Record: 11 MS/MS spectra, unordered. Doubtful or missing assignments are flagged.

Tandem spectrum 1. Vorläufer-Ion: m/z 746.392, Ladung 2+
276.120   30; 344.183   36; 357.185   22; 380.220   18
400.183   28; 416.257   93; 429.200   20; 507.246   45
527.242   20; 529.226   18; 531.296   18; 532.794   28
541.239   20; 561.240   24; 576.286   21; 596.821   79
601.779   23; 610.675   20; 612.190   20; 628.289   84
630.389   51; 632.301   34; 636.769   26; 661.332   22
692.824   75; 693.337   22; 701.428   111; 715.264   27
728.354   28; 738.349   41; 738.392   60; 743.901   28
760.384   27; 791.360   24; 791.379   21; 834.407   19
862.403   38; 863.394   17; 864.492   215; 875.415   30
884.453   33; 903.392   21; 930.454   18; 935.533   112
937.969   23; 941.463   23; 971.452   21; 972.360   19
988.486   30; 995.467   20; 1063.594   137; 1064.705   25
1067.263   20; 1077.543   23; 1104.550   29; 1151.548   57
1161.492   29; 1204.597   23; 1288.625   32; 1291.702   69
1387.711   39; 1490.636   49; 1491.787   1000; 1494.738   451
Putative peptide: AEVEQAYAK[hydroxyisobutyryl]QLR, 0.90
Mods: hydroxyisobutyrylation on K9
Monoisotopic mass: 1490.7729 Da
Bond coverage: 9 of 11
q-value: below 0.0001
Protein's organism: Mus musculus
Fragment ions: 1491.787 prec | 864.492 y6 | 1063.594 y8 | 935.533 y7 | 701.428 y5 | 416.257 y3 | 628.289 b6 | 596.821 y9 2+ | 1291.702 y10 | 630.389 y4 | 862.403 b8 | 791.360 b7 | 1204.597 b10 | 429.200 b4 | 834.407 a8

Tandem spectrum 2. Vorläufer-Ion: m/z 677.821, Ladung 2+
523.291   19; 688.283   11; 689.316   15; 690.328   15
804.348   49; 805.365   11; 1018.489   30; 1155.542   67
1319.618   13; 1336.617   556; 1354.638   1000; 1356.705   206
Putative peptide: QAHK[hydroxyisobutyryl]DYTYSR, 0.40 / something else, 0.60
Fragment ions: 1354.638 prec | 1155.542 y8 | 804.348 y6 | 1018.489 y7 | 689.316 y5

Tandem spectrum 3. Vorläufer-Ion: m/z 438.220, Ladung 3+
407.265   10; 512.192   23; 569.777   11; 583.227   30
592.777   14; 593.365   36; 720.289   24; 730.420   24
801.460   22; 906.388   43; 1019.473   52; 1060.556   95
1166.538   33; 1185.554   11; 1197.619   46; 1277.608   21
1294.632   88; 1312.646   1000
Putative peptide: DHC[Carbamidomethyl]VAHK[Carboxymethyl]LFK, 0.75 / something else, 0.25
Fragment ions: 1312.646 prec | 1060.556 y8 | 1019.473 b8 | 1197.619 y9 | 906.388 b7 | 593.365 y4 | 1166.538 b9 | 583.227 b5 | 720.289 b6 | 730.420 y5 | 512.192 b4 | 801.460 y6 | 407.265 y3

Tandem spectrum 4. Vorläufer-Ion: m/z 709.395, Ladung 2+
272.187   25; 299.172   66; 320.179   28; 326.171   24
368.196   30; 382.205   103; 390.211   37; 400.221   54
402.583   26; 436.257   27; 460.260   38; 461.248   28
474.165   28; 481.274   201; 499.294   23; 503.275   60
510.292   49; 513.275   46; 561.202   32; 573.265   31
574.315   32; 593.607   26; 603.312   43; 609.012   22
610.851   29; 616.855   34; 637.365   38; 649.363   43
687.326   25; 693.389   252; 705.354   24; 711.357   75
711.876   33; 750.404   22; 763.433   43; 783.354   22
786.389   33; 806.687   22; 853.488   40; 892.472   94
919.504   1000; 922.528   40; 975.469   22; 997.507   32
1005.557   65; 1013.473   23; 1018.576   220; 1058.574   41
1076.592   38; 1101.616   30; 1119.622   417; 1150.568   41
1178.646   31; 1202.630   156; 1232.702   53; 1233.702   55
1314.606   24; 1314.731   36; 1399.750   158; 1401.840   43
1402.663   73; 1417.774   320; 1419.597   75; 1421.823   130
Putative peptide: NAITVPFK[hydroxyisobutyryl]AWGK, 0.85 / something else, 0.15
Mods: hydroxyisobutyrylation on K8
Monoisotopic mass: 1416.7765 Da
Bond coverage: 6 of 11
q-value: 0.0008
Protein's organism: Mus musculus
Fragment ions: 919.504 y7 | 1119.622 y9 | 1018.576 y8 | 481.274 b5-H2O | 382.205 b4-H2O | 299.172 b3 | 1233.702 y10 M+1 | 400.221 b4 | 1232.702 y10 | 460.260 y7 2+ | 390.211 y3 | 616.855 y10 2+ | 1101.616 y9-H2O | 461.248 y4 | 499.294 b5

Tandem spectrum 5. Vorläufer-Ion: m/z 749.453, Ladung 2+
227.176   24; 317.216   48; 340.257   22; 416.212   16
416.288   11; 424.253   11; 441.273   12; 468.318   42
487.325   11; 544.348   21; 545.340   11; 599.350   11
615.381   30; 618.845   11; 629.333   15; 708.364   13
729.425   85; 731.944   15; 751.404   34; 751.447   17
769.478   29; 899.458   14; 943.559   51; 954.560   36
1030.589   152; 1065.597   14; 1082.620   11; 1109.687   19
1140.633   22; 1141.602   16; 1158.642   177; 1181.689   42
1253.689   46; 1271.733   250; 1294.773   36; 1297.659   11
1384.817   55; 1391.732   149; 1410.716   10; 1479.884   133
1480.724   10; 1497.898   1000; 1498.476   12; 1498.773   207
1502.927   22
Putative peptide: ILLQSK[hydroxyisobutyryl]NAGAVIGK, 0.90
Mods: hydroxyisobutyrylation on K6
Monoisotopic mass: 1496.8926 Da
Bond coverage: 12 of 13
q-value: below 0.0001
Protein's organism: Mus musculus
Fragment ions: 1497.898 prec | 1271.733 y12 | 1158.642 y11 | 1030.589 y10 | 729.425 y8 | 1384.817 y13 | 943.559 y9 | 317.216 y3 | 1181.689 b11 | 468.318 b4 | 1294.773 b12 | 954.560 b8 | 615.381 y7 | 769.478 b6 | 227.176 b2 | 340.257 b3 | 1140.633 y11-H2O | 544.348 y6 | 416.212 int. SK[hydroxyisobutyryl]N | 1065.597 b10-NH3 | 487.325 y5 | 1082.620 b10 | 416.288 y4

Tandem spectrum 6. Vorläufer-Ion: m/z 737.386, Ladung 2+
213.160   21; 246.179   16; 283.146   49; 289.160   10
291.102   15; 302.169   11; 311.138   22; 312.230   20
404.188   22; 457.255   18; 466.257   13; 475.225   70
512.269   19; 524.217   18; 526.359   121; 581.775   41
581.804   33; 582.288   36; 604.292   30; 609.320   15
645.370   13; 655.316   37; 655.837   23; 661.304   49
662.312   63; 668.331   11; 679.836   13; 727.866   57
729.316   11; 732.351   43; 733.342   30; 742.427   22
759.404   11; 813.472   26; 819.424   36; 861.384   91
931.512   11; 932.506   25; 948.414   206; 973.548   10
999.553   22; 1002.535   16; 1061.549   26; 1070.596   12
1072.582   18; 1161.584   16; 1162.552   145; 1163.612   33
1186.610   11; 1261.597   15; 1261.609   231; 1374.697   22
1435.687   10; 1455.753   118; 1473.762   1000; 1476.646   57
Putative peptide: VLVK[hydroxyisobutyryl]SEAWADNR, 0.90
Mods: hydroxyisobutyrylation on K4
Monoisotopic mass: 1472.7623 Da
Bond coverage: 10 of 11
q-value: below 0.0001
Protein's organism: Mus musculus
Fragment ions: 1473.762 prec | 1261.609 y10 | 948.414 y8 | 1162.552 y9 | 526.359 b4 | 861.384 y7 | 475.225 y4 | 661.304 y5 | 732.351 y6 | 581.775 y9 2+ | 813.472 b7 | 404.188 y3 | 1374.697 y11 | 999.553 b8 | 742.427 b6 | 213.160 b2 | 312.230 b3 | 1070.596 b9 | 289.160 y2

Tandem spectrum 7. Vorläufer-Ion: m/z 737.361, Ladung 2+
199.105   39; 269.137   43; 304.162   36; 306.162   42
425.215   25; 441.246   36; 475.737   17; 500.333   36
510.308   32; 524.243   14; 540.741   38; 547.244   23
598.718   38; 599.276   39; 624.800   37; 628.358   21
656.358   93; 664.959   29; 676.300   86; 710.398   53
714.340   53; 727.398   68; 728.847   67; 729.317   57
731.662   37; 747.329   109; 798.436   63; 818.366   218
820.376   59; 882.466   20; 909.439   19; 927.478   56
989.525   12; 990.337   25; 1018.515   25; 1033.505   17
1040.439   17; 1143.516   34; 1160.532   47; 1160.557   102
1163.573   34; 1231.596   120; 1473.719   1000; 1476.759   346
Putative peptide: EIAQK[hydroxyisobutyryl]AAEENER, 0.90
Mods: hydroxyisobutyrylation on K5
Monoisotopic mass: 1472.7107 Da
Bond coverage: 7 of 11
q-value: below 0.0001
Protein's organism: Mus musculus
Fragment ions: 1473.719 prec | 818.366 y7 | 1231.596 y10 | 747.329 y6 | 1160.557 y9 | 656.358 b5 | 727.398 b6 | 728.847 prec-NH3 2+ | 798.436 b7 | 729.317 y6-H2O | 927.478 b8 | 304.162 y2 | 547.244 y4

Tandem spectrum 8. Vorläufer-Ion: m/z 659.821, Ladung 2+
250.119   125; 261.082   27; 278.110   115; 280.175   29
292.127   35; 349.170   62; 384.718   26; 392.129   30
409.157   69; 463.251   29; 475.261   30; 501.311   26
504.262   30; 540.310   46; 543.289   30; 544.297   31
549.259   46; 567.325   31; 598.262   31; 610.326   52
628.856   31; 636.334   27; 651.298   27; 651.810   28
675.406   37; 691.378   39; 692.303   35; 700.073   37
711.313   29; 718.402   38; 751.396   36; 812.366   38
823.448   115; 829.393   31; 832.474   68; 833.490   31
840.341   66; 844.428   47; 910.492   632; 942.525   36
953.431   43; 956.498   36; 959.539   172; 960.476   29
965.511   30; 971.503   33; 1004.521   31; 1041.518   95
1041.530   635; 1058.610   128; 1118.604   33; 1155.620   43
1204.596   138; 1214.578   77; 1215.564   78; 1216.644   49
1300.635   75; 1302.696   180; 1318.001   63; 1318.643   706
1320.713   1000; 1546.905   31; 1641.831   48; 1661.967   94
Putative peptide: NYMSK[hydroxyisobutyryl]FLSDK, 0.90
Mods: hydroxyisobutyrylation on K5
Monoisotopic mass: 1317.6275 Da
Bond coverage: 5 of 9
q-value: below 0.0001
Protein's organism: Mus musculus
Fragment ions: 1318.643 prec | 1041.530 y8 | 910.492 y7 | 1204.596 y9 | 250.119 a2 | 823.448 y6 | 278.110 b2 | 409.157 b3 | 349.170 y3 | 953.431 b7-NH3 | 692.303 b5-H2O | 392.129 b3-NH3 | 651.298 prec-NH3 2+ | 261.082 b2-NH3

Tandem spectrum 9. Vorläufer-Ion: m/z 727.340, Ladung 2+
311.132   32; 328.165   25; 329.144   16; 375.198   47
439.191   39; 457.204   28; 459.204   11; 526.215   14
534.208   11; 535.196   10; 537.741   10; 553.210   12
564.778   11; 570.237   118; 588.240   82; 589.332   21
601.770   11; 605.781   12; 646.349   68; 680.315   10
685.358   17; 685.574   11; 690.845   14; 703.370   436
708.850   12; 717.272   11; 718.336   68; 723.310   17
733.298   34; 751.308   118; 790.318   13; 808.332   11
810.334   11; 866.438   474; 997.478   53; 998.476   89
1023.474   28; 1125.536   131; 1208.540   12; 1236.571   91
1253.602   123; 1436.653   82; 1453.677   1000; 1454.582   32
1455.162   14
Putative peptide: EAQQMYGGK[hydroxyisobutyryl]EAR, 0.90
Mods: hydroxyisobutyrylation on K9
Monoisotopic mass: 1452.6667 Da
Bond coverage: 9 of 11
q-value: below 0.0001
Protein's organism: Mus musculus
Fragment ions: 1453.677 prec | 866.438 y7 | 703.370 y6 | 1125.536 y9 | 1253.602 y10 | 751.308 b6 | 570.237 b5-H2O | 1236.571 y10-NH3 | 588.240 b5 | 718.336 prec-H2O 2+ | 646.349 y5 | 997.478 y8 | 375.198 y3 | 439.191 b4-H2O | 733.298 b6-H2O | 311.132 b3-H2O | 457.204 b4 | 589.332 y4 | 723.310 a6 | 685.358 y6-H2O | 329.144 b3 | 790.318 b7-H2O | 1208.540 b10 | 459.204 int. AQQM | 808.332 b7

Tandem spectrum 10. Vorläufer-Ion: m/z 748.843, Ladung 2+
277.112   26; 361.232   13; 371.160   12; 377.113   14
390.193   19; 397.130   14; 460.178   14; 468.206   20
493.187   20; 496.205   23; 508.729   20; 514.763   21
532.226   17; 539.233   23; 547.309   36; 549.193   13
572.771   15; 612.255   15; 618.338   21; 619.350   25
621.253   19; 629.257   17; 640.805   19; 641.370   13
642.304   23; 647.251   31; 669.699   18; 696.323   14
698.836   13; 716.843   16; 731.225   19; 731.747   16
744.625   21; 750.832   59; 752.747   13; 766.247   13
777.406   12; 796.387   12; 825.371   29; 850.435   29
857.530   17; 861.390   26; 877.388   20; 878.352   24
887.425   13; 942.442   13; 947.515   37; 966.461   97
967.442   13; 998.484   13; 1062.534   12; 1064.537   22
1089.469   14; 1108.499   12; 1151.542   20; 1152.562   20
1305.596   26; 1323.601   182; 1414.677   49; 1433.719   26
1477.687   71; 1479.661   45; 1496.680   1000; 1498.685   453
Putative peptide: ESESVDK[hydroxyisobutyryl]VM[Oxidation]DQK, 0.35 / ESESVDKVM[Oxidation]DQK[hydroxyisobutyryl], 0.05 / something else, 0.60
These differ only in where the modification sits.
Fragment ions under the best match: 1496.680 prec | 647.251 b6 | 850.435 y6 | 861.390 b7 | 1064.537 y8 | 1151.542 y9 | 640.805 y10 2+ | 390.193 y3 | 532.226 b5 | 716.843 prec-CH4SO 2+ | 1089.469 b9-H2O | 942.442 b8-H2O

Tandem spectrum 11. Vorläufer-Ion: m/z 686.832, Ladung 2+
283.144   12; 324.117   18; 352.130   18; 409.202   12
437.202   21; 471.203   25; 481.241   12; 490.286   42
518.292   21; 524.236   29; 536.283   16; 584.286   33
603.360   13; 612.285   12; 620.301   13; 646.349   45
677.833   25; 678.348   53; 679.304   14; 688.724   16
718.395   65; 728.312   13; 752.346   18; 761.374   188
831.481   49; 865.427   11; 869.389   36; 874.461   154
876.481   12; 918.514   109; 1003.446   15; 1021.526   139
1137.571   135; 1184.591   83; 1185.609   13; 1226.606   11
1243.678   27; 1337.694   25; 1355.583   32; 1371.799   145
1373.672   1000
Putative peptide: GMYFLDQK[hydroxyisobutyryl]ER, 0.90
Mods: hydroxyisobutyrylation on K8
Monoisotopic mass: 1371.6493 Da
Bond coverage: 6 of 9
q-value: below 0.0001
Protein's organism: Mus musculus
Fragment ions: 761.374 y5 | 874.461 y6 | 1021.526 y7 | 1184.591 y8 | 646.349 y4 | 584.286 y8-NH3 2+ | 518.292 y3 | 352.130 b3 | 612.285 b5

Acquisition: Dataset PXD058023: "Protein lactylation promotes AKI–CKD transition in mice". The sample was taken from Mus musculus. The peptides come from proteins digested with trypsin. These spectra were measured on timsTOF Pro. Processing: isotope clusters collapsed and converted to charge 1; other peaks left as measured.